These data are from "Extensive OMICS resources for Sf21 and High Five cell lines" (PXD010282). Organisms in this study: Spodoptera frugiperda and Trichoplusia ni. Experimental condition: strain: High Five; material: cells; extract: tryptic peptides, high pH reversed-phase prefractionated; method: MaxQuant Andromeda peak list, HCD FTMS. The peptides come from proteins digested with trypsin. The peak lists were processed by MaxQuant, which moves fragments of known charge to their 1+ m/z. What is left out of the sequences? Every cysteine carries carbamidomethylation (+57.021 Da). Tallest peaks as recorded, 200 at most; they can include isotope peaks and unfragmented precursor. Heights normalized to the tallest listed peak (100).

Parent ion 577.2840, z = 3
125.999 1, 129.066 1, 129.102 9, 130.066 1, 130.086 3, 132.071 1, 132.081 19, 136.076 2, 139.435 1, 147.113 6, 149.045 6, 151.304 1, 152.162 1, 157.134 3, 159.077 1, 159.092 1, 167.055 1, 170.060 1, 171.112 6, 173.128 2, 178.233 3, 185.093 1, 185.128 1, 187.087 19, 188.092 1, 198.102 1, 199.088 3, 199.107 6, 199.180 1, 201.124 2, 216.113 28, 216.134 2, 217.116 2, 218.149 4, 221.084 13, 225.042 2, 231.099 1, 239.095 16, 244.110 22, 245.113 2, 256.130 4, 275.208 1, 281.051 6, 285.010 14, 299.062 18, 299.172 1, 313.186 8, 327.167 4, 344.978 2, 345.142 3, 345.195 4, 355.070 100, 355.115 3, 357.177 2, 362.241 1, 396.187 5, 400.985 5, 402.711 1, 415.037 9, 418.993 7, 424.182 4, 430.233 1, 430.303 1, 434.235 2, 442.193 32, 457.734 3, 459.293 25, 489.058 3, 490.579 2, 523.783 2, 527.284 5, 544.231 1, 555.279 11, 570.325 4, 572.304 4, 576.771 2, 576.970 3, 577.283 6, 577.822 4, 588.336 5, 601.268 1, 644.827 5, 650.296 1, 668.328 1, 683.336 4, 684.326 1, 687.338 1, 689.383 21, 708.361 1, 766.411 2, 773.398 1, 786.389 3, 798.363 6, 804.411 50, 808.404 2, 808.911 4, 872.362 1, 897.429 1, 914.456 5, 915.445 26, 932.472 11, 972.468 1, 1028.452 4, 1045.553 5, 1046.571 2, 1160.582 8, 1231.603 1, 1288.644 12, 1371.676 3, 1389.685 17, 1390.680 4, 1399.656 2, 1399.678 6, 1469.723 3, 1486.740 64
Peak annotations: 129.07 (internal GA) | 129.10 (y1-18) | 130.09 (y1-17) | 147.11 (y1) | 159.08 (internal TG) | 159.09 (immonium W) | 171.11 (internal PT-28) | 185.09 (internal PS) | 199.11 (internal PT) | 216.11 (a2) | 216.13 (internal SK) | 217.12 (a2 iso1) | 231.10 (internal TE) | 244.11 (b2) | 245.11 (b2 iso1) | 256.13 (internal PTG) | 275.21 (y2) | 313.19 (internal PSK) | 327.17 (internal PTGA) | 345.14 (internal QN[+0.9840]T) | 345.20 (y6^2) | 357.18 (internal DIQ) | 362.24 (y3) | 402.71 (y7^2) | 442.19 (internal PTGAD) | 457.73 (y8-18^2) | 459.29 (y4) | 555.28 (internal PTGADI) | 570.33 (y5-18) | 577.28 (precursor^3) | 588.34 (y5) | 644.83 (y12^2) | 689.38 (y6) | 804.41 (y7) | 914.46 (y8-18) | 915.45 (y8-17) | 932.47 (y8) | 1045.55 (y9) | 1160.58 (y10) | 1288.64 (y12) | 1371.68 (y13-18) | 1389.69 (y13) | 1390.68 (y13 iso1) | 1469.72 (y14-17) | 1486.74 (y14)
Best hit: GWPTGADIQN[+0.9840]TEPSKK
How sure: 99%
Elemental formula: C75H116N20O27
Calculated monoisotopic mass: 1728.8319 Da
Precursor mass error: -1.0 ppm
Share of listed intensity explained: 55%
Cleavages seen: 13 of 15
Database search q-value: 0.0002
Source protein: Saccharopine dehydrogenase-like oxidoreductase (LOC113496382, A0A7E5VSQ4)
Location: 339-354
Precursor neutral mass: 1728.830 Da
Order not shown by the fragments: G1-W2, G5-A6